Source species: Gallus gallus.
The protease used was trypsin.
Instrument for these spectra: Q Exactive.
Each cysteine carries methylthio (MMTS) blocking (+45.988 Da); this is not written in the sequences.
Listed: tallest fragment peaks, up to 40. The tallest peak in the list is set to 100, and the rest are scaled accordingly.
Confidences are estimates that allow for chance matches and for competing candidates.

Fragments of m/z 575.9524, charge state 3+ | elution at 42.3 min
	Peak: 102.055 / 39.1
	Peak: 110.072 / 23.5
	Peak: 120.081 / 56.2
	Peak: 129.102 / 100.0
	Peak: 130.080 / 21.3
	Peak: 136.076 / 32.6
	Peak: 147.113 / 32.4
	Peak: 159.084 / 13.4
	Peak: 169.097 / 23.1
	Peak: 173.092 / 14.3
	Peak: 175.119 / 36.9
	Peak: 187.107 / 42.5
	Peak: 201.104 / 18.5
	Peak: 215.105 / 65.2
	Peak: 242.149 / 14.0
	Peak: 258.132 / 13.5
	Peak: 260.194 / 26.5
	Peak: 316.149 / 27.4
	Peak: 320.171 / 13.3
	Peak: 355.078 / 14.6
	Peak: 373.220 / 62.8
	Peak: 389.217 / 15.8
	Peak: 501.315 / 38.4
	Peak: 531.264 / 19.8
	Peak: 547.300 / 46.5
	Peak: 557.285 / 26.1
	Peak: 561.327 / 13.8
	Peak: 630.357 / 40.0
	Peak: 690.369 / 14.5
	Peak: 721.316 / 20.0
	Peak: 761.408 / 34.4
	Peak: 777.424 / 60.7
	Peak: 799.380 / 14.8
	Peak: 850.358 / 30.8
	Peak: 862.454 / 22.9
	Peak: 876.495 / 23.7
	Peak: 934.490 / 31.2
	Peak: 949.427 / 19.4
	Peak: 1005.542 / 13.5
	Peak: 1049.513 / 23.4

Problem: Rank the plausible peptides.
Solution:
* KGYDQEEVFEKPTR 99%

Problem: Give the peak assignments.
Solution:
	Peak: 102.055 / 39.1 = immonium E
	Peak: 110.072 / 23.5 = unknown
	Peak: 120.081 / 56.2 = immonium F
	Peak: 129.102 / 100.0 = unknown
	Peak: 130.080 / 21.3 = unknown
	Peak: 136.076 / 32.6 = immonium Y
	Peak: 147.113 / 32.4 = unknown
	Peak: 159.084 / 13.4 = unknown
	Peak: 169.097 / 23.1 = b2-NH3
	Peak: 173.092 / 14.3 = unknown
	Peak: 175.119 / 36.9 = y1
	Peak: 187.107 / 42.5 = unknown
	Peak: 201.104 / 18.5 = unknown
	Peak: 215.105 / 65.2 = unknown
	Peak: 242.149 / 14.0 = unknown
	Peak: 258.132 / 13.5 = unknown
	Peak: 260.194 / 26.5 = unknown
	Peak: 316.149 / 27.4 = unknown
	Peak: 320.171 / 13.3 = unknown
	Peak: 355.078 / 14.6 = unknown
	Peak: 373.220 / 62.8 = y3
	Peak: 389.217 / 15.8 = y6++
	Peak: 501.315 / 38.4 = y4
	Peak: 531.264 / 19.8 = unknown
	Peak: 547.300 / 46.5 = unknown
	Peak: 557.285 / 26.1 = unknown
	Peak: 561.327 / 13.8 = unknown
	Peak: 630.357 / 40.0 = y5
	Peak: 690.369 / 14.5 = unknown
	Peak: 721.316 / 20.0 = b6
	Peak: 761.408 / 34.4 = unknown
	Peak: 777.424 / 60.7 = y6
	Peak: 799.380 / 14.8 = y13++
	Peak: 850.358 / 30.8 = b7
	Peak: 862.454 / 22.9 = unknown
	Peak: 876.495 / 23.7 = y7
	Peak: 934.490 / 31.2 = unknown
	Peak: 949.427 / 19.4 = b8
	Peak: 1005.542 / 13.5 = y8
	Peak: 1049.513 / 23.4 = unknown

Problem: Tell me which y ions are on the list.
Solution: y1, y3, y4, y5, y6, y7, y8 and y13.

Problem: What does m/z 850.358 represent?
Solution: You are looking at b7 at m/z 850.358, which corresponds to the first 7 residues (KGYDQEE), charge 1+.